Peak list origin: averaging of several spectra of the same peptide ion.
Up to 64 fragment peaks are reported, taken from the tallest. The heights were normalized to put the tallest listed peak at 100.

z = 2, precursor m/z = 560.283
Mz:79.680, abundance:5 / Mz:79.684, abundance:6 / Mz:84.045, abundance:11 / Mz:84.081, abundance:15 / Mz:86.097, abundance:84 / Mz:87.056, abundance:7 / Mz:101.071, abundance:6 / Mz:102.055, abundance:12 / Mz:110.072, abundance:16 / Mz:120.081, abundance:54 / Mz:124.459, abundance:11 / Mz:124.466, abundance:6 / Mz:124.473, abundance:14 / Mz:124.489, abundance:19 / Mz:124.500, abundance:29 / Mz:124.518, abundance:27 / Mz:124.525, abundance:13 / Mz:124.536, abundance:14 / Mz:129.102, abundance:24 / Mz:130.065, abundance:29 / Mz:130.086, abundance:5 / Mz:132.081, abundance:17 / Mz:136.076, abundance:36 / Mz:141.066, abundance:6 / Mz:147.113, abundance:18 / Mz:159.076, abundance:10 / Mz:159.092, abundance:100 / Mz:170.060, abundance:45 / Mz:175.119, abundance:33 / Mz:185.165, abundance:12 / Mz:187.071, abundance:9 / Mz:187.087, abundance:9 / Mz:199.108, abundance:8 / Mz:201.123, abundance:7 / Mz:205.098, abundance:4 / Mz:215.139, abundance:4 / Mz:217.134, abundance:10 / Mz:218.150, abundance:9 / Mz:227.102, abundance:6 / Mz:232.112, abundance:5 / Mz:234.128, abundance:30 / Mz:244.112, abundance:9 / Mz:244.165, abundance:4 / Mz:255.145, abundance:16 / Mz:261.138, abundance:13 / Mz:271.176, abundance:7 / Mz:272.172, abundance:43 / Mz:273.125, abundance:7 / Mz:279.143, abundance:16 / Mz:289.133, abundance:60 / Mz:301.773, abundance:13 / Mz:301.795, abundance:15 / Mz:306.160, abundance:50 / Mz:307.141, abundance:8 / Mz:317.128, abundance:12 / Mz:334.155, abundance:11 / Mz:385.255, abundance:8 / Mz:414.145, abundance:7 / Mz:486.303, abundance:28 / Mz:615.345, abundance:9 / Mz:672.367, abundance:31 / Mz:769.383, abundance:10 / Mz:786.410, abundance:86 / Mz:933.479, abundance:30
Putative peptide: WFNGETIPR, secure
PTMs: none; Molecular formula: C52H74N14O14; Intensity explained: 51%; Residues whose order the peaks leave open: none
Annotation: y1 = 175.12; y2 = 272.17; y3 = 385.26; y4 = 486.30; y5 = 615.35; y6 = 672.37; y7 = 786.41; y8 = 933.48; b2 = 334.16; y2-NH3 = 255.15; y7-NH3 = 769.38; a2 = 306.16; int GE-CO = 159.08; int GE = 187.07; int TI = 215.14; imm(E-H2O) = 84.05; imm(L/I) = 86.10; imm(N) = 87.06; imm(E) = 102.06; imm(F) = 120.08; imm(W) = 159.09

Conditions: Sample from Escherichia coli. Method used for fragmentation: HCD.